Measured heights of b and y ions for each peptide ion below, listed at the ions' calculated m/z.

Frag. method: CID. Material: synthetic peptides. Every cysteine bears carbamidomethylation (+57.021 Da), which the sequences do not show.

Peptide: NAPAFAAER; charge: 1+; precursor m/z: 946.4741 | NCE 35
- 283.140; 3 (b3)
- 354.177; 7 (b4)
- 375.199; 10 (y3)
- 446.236; 17 (y4)
- 501.246; 23 (b5)
- 572.283; 28 (b6)
- 593.304; 21 (y5)
- 643.320; 25 (b7)
- 664.341; 11 (y6)
- 761.394; 100 (y7)
- 772.362; 58 (b8)
- 832.431; 53 (y8)

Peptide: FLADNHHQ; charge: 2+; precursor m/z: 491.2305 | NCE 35
- 147.076; 3 (y1)
- 261.160; 28 (b2)
- 268.122; 3 (y4^2)
- 284.135; 5 (y2)
- 325.636; 2 (y5^2)
- 332.197; 5 (b3)
- 361.154; 48 (y6^2)
- 417.696; 24 (y7^2)
- 421.194; 4 (y3)
- 447.224; 7 (b4)
- 535.237; 12 (y4)
- 650.264; 19 (y5)
- 698.326; 3 (b6)
- 721.301; 100 (y6)
- 834.385; 2 (y7)
- 835.385; 15 (b7)

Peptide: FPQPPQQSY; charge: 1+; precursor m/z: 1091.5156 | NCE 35
- 622.283; 6 (y5)
- 695.351; 3 (b6)
- 719.336; 100 (y6)
- 823.410; 8 (b7)
- 847.394; 2 (y7)
- 910.442; 6 (b8)
- 944.447; 3 (y8)

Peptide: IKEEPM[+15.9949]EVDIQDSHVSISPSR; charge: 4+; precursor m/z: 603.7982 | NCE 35
- 242.186; 3 (b2)
- 299.166; 2 (b5^2)
- 359.204; 5 (y3)
- 371.229; 2 (b3)
- 372.683; 4 (b6^2)
- 373.214; 3 (y7^2)
- 404.870; 3 (y11^3)
- 437.205; 13 (b7^2)
- 441.743; 2 (y8^2)
- 442.565; 7 (y12^3)
- 446.236; 10 (y4)
- 480.907; 3 (y13^3)
- 485.259; 12 (y9^2)
- 486.739; 17 (b8^2)
- 500.271; 11 (b4)
- 513.930; 6 (y14^3)
- 542.773; 11 (y10^2)
- 544.252; 11 (b9^2)
- 556.591; 5 (b14^3)
- 556.944; 5 (y15^3)
- 559.320; 7 (y5)
- 589.614; 11 (b15^3)
- 597.324; 2 (b5)
- 606.802; 1 (y11^2)
- 618.624; 3 (b16^3)
- 638.307; 38 (y17^3)
- 646.352; 9 (y6)
- 656.319; 1 (b17^3)
- 663.344; 22 (y12^2)
- 664.824; 12 (b11^2)
- 681.321; 1 (y18^3)
- 685.330; 7 (b18^3)
- 717.681; 2 (b19^3)
- 720.857; 100 (y13^2)
- 722.337; 7 (b12^2)
- 724.336; 6 (y19^3)
- 744.360; 4 (b6)
- 745.420; 5 (y7)
- 746.691; 4 (b20^3)
- 765.853; 2 (b13^2)
- 767.034; 13 (y20^3)
- 770.392; 21 (y14^2)
- 834.383; 11 (b14^2)
- 834.913; 7 (y15^2)
- 873.402; 8 (b7)
- 882.479; 1 (y8)
- 908.431; 1 (y16^2)
- 927.433; 2 (b16^2)
- 956.957; 1 (y17^2)
- 972.471; 3 (b8)
- 983.975; 3 (b17^2)
- 1087.498; 3 (b9)

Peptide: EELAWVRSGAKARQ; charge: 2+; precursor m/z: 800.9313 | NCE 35
- 259.092; 3 (b2)
- 372.177; 3 (b3)
- 374.215; 2 (y3)
- 437.254; 1 (y8^2)
- 442.735; 2 (b7^2)
- 443.214; 3 (b4)
- 486.789; 1 (y9^2)
- 502.310; 2 (y4)
- 573.347; 2 (y5)
- 579.828; 4 (y10^2)
- 614.328; 4 (b11^2)
- 615.347; 6 (y11^2)
- 629.293; 3 (b5)
- 630.368; 6 (y6)
- 671.889; 100 (y12^2)
- 717.400; 19 (y7)
- 727.897; 9 (b13^2)
- 728.361; 5 (b6)
- 736.410; 53 (y13^2)
- 873.501; 1 (y8)
- 884.462; 9 (b7)
- 971.495; 3 (b8)
- 972.570; 2 (y9)
- 1028.516; 2 (b9)
- 1099.553; 1 (b10)
- 1158.649; 1 (y10)
- 1227.648; 3 (b11)

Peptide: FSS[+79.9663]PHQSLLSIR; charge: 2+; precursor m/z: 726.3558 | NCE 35
- 235.108; 4 (b2)
- 288.203; 1 (y2)
- 375.235; 6 (y3)
- 402.106; 2 (b3)
- 477.280; 7 (y8^2)
- 482.700; 9 (b8^2)
- 488.319; 4 (y4)
- 525.806; 100 (y9^2)
- 601.403; 3 (y5)
- 609.306; 11 (y10^2)
- 636.218; 2 (b5)
- 652.822; 2 (y11^2)
- 688.435; 10 (y6)
- 764.276; 3 (b6)
- 816.494; 19 (y7)
- 953.553; 2 (y8)
- 1050.605; 15 (y9)
- 1077.476; 3 (b9)
- 1277.593; 1 (b11)

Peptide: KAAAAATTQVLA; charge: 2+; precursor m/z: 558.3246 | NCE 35
- 200.139; 5 (b2)
- 203.139; 19 (y2)
- 271.176; 2 (b3)
- 302.207; 4 (y3)
- 342.214; 14 (b4)
- 407.725; 2 (b9^2)
- 413.251; 35 (b5)
- 430.266; 12 (y4)
- 457.259; 23 (b10^2)
- 484.288; 39 (b6)
- 513.801; 100 (b11^2)
- 531.314; 22 (y5)
- 585.336; 16 (b7)
- 632.361; 20 (y6)
- 686.383; 9 (b8)
- 703.398; 12 (y7)
- 774.436; 10 (y8)
- 814.442; 15 (b9)
- 845.473; 3 (y9)
- 913.510; 87 (b10)
- 916.510; 6 (y10)
- 1026.594; 1 (b11)

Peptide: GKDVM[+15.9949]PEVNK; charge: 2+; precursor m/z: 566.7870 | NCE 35
- 186.124; 15 (b2)
- 261.156; 13 (y2)
- 301.151; 14 (b3)
- 360.224; 16 (y3)
- 367.181; 2 (y6^2)
- 387.179; 2 (b7^2)
- 400.219; 22 (b4)
- 416.715; 3 (y7^2)
- 436.713; 4 (b8^2)
- 474.229; 5 (y8^2)
- 489.267; 50 (y4)
- 493.734; 13 (b9^2)
- 538.276; 18 (y9^2)
- 547.254; 52 (b5)
- 586.320; 100 (y5)
- 644.307; 2 (b6)
- 733.355; 48 (y6)
- 773.350; 15 (b7)
- 832.423; 33 (y7)
- 872.418; 22 (b8)
- 947.450; 78 (y8)
- 986.461; 18 (b9)

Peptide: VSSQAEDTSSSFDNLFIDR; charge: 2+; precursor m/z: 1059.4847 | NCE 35
- 402.198; 4 (b4)
- 403.230; 37 (y3)
- 473.235; 9 (b5)
- 550.298; 97 (y4)
- 563.780; 1 (y9^2)
- 602.278; 15 (b6)
- 607.296; 2 (y10^2)
- 663.382; 29 (y5)
- 701.336; 7 (y12^2)
- 717.305; 26 (b7)
- 758.849; 4 (y13^2)
- 777.425; 58 (y6)
- 818.353; 28 (b8)
- 823.371; 3 (y14^2)
- 858.889; 9 (y15^2)
- 892.452; 80 (y7)
- 905.385; 24 (b9)
- 922.919; 18 (y16^2)
- 966.435; 55 (y17^2)
- 992.417; 19 (b10)
- 1009.951; 15 (y18^2)
- 1039.521; 64 (y8)
- 1079.449; 11 (b11)
- 1126.553; 99 (y9)
- 1213.585; 93 (y10)
- 1226.517; 12 (b12)
- 1300.617; 100 (y11)
- 1341.544; 27 (b13)
- 1401.664; 60 (y12)
- 1455.587; 12 (b14)
- 1516.691; 64 (y13)
- 1568.671; 41 (b15)
- 1645.734; 37 (y14)
- 1715.740; 15 (b16)
- 1716.771; 37 (y15)
- 1828.824; 15 (b17)
- 1943.850; 12 (b18)